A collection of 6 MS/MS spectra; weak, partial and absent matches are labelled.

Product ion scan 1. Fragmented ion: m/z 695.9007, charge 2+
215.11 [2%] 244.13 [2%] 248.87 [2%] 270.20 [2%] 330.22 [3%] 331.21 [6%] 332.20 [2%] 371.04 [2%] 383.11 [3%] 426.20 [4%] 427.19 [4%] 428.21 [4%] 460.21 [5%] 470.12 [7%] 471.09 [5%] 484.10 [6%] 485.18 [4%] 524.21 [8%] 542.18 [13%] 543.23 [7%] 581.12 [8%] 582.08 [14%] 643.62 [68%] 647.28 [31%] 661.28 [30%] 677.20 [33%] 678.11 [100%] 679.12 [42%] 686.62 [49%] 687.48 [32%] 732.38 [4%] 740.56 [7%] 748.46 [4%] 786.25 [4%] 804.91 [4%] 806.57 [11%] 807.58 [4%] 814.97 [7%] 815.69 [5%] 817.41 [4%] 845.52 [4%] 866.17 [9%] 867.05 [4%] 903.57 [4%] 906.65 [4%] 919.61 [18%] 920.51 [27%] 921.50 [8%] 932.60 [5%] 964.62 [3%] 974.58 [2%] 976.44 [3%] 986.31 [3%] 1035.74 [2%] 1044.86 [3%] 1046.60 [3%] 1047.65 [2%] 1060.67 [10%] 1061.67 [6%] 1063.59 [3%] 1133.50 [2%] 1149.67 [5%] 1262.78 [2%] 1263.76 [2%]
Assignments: 270.20 = b2, 330.22 = y6(2+), 331.21 = y3, 686.62 = precursor-H2O(2+), 732.38 = b6, 806.57 = y7, 807.58 = y7 iso1, 845.52 = b7, 919.61 = y8, 932.60 = b8, 1060.67 = b9, 1061.67 = b9 iso1
Peptide matches:
- K[Formyl]LSDIFLSKPSK (low, 45%)
- KLS[Formyl]DIFLSKPSK (very low, 30%)
- something else (very low, 25%)
The doubt is over which residue is modified.

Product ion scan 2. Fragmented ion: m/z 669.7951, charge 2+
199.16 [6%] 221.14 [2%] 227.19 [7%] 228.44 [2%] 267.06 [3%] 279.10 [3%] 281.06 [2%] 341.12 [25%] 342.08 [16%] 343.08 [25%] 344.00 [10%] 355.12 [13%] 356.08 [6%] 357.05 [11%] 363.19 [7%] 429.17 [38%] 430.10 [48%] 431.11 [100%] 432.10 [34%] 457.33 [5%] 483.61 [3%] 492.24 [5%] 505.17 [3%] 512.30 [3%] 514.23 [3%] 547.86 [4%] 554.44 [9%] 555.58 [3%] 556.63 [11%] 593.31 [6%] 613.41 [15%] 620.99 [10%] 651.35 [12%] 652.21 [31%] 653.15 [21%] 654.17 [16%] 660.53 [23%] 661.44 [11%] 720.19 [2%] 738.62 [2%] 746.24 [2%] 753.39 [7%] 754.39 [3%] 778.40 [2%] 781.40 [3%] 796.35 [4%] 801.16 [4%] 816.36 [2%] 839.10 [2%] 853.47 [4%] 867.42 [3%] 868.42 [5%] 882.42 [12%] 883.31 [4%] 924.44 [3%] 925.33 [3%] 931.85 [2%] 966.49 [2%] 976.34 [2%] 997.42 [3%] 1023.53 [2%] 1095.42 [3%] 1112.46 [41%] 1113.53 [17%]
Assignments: 199.16 = a2, 227.19 = b2, 363.19 = y3, 429.17 = a4, 457.33 = b4, 492.24 = y4, 556.63 = y9(2+), 593.31 = y5, 613.41 = y10(2+), 746.24 = b6, 753.39 = y6, 754.39 = y6 iso1, 882.42 = y7, 883.31 = y7 iso1, 976.34 = b8, 997.42 = y8, 1095.42 = y9-NH3, 1112.46 = y9, 1113.53 = y9 iso1
Peptide matches:
- LLN[Deamidated]DEC[Carbamidomethyl]TESTR (high, 99%)
Mods: deamidation on N3 and carbamidomethylation on C6
Chemical formula: C52H87N15O24S
Cleavages seen: 8 of 10
From protein: Transcription regulatory protein SNF2 (SNF2, P22082)
Position in protein: 516-526

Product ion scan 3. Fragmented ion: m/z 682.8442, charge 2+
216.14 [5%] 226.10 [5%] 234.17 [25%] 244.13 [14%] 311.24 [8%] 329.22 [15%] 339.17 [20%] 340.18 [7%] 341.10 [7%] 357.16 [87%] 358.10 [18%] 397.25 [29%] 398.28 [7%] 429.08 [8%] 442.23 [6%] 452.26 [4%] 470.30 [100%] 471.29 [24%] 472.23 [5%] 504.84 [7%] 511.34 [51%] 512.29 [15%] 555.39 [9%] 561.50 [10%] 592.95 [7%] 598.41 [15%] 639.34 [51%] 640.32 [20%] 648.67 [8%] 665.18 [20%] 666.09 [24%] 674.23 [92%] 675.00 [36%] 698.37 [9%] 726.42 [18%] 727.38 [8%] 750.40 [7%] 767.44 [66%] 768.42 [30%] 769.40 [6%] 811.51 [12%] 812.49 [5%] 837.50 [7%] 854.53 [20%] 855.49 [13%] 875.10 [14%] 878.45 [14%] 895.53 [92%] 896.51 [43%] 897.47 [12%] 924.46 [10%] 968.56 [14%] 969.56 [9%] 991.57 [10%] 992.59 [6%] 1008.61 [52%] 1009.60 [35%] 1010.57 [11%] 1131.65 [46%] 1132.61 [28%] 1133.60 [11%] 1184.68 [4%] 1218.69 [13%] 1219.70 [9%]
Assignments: 226.10 = b2-H2O, 234.17 = y2, 244.13 = b2, 311.24 = y5-H2O(2+), 329.22 = a3, 339.17 = b3-H2O, 357.16 = b3, 358.10 = b3 iso1, 397.25 = y3, 398.28 = y3 iso1, 442.23 = a4, 452.26 = b4-H2O, 470.30 = b4, 471.29 = b4 iso1, 504.84 = y8(2+), 511.34 = y4, 512.29 = y4 iso1, 561.50 = y9(2+), 598.41 = b5, 639.34 = y5, 640.32 = y5 iso1, 674.23 = precursor-H2O(2+), 726.42 = b6, 727.38 = b6 iso1, 750.40 = y6-NH3, 767.44 = y6, 768.42 = y6 iso1, 837.50 = b7-NH3, 854.53 = b7, 855.49 = b7 iso1, 878.45 = y7-NH3, 895.53 = y7, 896.51 = y7 iso1, 968.56 = b8, 969.56 = b8 iso1, 991.57 = y8-NH3, 992.59 = y8-NH3 iso1, 1008.61 = y8, 1009.60 = y8 iso1, 1131.65 = b9, 1132.61 = b9 iso1, 1218.69 = b10, 1219.70 = b10 iso1
Peptide matches:
- [Formyl]-NTLLQQQNYSK (fairly high, 85%)
- NT[Formyl]LLQQQNYSK (very low, 5%)
The doubt is over which residue is modified.
Mods: formylation on the N-terminus
Chemical formula: C58H93N17O21
Cleavages seen: 9 of 10
From protein: SWI/SNF chromatin-remodeling complex subunit SWI1 (SWI1, P09547)
Position in protein: 1221-1231

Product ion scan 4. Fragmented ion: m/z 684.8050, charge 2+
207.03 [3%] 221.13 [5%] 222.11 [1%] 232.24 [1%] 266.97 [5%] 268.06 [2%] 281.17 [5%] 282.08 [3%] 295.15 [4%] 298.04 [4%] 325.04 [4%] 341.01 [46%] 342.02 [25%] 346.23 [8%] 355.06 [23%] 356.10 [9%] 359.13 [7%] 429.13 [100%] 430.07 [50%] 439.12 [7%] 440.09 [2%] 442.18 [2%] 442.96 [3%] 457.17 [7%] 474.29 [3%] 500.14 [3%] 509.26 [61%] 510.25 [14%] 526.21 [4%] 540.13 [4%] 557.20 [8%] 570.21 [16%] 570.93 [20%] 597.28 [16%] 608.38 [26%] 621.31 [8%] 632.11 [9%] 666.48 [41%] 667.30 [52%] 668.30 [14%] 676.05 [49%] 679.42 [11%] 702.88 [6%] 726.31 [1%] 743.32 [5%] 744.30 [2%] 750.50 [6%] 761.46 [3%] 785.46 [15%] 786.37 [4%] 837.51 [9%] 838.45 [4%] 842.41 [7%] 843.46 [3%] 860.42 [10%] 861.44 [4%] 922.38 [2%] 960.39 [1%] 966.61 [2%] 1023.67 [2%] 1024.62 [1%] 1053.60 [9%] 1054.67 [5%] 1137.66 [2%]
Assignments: 232.24 = y2, 346.23 = y3, 509.26 = y4, 510.25 = y4 iso1, 608.38 = y5, 676.05 = precursor-H2O(2+), 679.42 = y6, 743.32 = b7-H2O, 744.30 = b7-H2O iso1, 750.50 = y7, 761.46 = b7, 837.51 = y8, 838.45 = y8 iso1, 842.41 = b8-H2O, 843.46 = b8-H2O iso1, 860.42 = b8, 861.44 = b8 iso1, 966.61 = y9, 1053.60 = y10, 1054.67 = y10 iso1
Peptide matches:
- EE[Carbamidomethyl]SESAAVYNGR (very low, 35%)
- E[Carbamidomethyl]ESESAAVYNGR (very low, 35%)
- something else (very low, 30%)
The doubt is over which residue is modified.

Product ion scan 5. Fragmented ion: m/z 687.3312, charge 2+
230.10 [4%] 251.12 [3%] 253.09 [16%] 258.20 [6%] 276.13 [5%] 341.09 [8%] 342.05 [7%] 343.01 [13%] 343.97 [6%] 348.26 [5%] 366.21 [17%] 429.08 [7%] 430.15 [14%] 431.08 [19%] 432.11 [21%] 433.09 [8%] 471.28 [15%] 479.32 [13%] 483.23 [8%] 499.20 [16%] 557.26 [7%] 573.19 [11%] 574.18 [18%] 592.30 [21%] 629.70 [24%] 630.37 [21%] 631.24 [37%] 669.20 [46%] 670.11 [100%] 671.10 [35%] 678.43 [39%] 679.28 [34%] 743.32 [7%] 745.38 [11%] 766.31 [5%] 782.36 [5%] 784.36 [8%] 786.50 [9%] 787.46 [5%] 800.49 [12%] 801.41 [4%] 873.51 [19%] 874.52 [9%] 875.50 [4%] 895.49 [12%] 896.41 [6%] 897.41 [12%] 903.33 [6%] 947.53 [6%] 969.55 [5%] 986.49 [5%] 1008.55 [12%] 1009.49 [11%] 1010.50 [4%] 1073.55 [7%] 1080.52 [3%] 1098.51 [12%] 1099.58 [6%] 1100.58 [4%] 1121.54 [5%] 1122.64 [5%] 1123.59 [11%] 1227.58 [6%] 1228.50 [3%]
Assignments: 253.09 = b2, 258.20 = y2-H2O, 276.13 = y2, 348.26 = b3-H2O, 366.21 = b3, 479.32 = b4, 592.30 = b5, 631.24 = y5, 678.43 = precursor-H2O(2+), 743.32 = b6, 782.36 = y6, 895.49 = y7, 896.41 = y7 iso1, 969.55 = b8, 1008.55 = y8, 1080.52 = b9-H2O, 1098.51 = b9, 1099.58 = b9 iso1, 1121.54 = y9, 1227.58 = b10, 1228.50 = b10 iso1
Peptide matches:
- DHLIIEPEEEK plus a sodium ion in place of a proton (+21.982 Da), site not determined (fairly high, 90%)
From protein: Actin-like protein ARP9 (ARP9, Q05123)
Position in protein: 356-366

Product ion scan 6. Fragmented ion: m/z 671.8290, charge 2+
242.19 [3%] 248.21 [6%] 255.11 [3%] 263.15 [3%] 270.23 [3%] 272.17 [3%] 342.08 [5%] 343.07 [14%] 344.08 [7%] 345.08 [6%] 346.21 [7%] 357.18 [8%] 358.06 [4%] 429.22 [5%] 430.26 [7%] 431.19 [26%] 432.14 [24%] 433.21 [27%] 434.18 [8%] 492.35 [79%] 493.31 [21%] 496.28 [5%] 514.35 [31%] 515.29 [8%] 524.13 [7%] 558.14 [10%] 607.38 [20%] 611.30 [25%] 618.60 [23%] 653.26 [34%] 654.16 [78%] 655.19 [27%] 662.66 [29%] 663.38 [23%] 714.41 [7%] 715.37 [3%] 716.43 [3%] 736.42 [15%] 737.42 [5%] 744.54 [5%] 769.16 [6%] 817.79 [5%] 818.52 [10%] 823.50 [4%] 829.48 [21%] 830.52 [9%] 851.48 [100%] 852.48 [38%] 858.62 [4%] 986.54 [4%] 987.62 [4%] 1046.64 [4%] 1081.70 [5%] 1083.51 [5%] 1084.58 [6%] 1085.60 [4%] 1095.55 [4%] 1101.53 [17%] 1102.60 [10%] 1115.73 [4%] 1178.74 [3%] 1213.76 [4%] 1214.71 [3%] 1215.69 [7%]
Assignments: 242.19 = b2, 248.21 = y2, 357.18 = b3, 429.22 = y7(2+), 492.35 = y4, 493.31 = y4 iso1, 607.38 = y5, 662.66 = precursor-H2O(2+), 736.42 = b6, 737.42 = b6 iso1, 823.50 = a7, 851.48 = b7, 852.48 = b7 iso1, 986.54 = y8, 1083.51 = y9-H2O, 1084.58 = y9-NH3, 1085.60 = y9-NH3 iso1, 1095.55 = b9, 1101.53 = y9, 1102.60 = y9 iso1, 1178.74 = b10-H2O
Peptide matches:
- IKDEIDDPFTK with a sodium ion in place of a proton (+21.982 Da); the site is not settled (fairly high, 90%)
From protein: SWI/SNF chromatin-remodeling complex subunit SWI1 (SWI1, P09547)
Position in protein: 891-901

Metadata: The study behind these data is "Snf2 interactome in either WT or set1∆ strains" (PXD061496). The sample material stems from Saccharomyces cerevisiae. Peptides were generated by digestion with trypsin. The instrument in this experiment was Orbitrap Fusion. Fragment masses are of low resolution, good to about 0.5 m/z.